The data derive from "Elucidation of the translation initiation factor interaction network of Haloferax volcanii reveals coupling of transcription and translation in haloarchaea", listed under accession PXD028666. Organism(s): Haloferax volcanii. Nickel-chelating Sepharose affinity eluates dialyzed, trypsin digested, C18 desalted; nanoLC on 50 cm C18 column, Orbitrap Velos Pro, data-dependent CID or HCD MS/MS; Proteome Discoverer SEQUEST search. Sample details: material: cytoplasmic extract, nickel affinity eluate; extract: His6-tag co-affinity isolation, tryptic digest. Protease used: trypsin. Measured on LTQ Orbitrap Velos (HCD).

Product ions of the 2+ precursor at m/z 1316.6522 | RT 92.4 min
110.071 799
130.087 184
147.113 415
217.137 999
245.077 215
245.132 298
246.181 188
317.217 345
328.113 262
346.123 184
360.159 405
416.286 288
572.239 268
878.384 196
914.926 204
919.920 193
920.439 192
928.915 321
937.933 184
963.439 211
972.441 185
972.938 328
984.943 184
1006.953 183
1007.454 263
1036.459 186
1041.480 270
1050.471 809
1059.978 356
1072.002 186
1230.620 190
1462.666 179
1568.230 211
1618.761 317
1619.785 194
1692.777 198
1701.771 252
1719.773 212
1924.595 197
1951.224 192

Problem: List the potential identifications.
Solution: MIDETIEEIREMQTHSSSVVAVK (confidence 99%)

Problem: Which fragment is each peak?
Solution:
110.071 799 imm H
130.087 184 y1-NH3
147.113 415 y1
217.137 999 a2
245.077 215 internal DE
245.132 298 b2
246.181 188 y2
317.217 345 y3
328.113 262 internal DET-H2O
346.123 184 internal DET
360.159 405 b3
416.286 288 y4
572.239 268 b5-H2O
878.384 196 n/a
914.926 204 n/a
919.920 193 b15-H2O(2+)
920.439 192 n/a
928.915 321 b15(2+)
937.933 184 n/a
963.439 211 b16-H2O(2+)
972.441 185 b16(2+)
972.938 328 b16(2+) isotope
984.943 184 n/a
1006.953 183 b17-H2O(2+)
1007.454 263 b17-NH3(2+)
1036.459 186 n/a
1041.480 270 n/a
1050.471 809 b18-H2O(2+)
1059.978 356 n/a
1072.002 186 n/a
1230.620 190 b10
1462.666 179 n/a
1568.230 211 n/a
1618.761 317 b13
1619.785 194 n/a
1692.777 198 n/a
1701.771 252 b14-H2O
1719.773 212 b14
1924.595 197 n/a
1951.224 192 n/a

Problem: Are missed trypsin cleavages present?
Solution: Missed after R10; count 1.

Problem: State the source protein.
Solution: Translation initiation factor eIF-2B (FQA18_04565, A0A6C0UW22), residues 1 to 23; it is shared, with other genes numbering 1.

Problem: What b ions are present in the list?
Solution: b2, b3, b10, b13, b14, b15 and b16.

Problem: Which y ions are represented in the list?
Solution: y1, y2, y3 and y4.